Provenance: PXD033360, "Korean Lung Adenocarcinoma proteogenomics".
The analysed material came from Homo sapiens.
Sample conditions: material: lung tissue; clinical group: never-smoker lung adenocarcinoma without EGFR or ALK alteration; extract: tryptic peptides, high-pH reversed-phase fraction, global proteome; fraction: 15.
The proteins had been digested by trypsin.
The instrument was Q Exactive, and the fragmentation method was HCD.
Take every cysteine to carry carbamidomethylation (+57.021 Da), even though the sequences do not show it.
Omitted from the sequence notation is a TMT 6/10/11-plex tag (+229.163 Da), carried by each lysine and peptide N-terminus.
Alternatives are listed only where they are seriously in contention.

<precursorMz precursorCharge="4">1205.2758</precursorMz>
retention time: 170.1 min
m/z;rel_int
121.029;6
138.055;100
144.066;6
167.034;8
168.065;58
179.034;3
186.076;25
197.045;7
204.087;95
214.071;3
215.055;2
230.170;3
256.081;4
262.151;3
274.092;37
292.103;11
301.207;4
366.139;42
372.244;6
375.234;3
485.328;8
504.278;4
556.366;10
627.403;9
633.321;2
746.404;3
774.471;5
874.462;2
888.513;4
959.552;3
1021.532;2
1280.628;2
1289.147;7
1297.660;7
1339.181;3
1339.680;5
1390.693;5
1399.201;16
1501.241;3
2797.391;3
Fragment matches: no assignments
Top hit: unidentified
Measured neutral mass: 4817.074 Da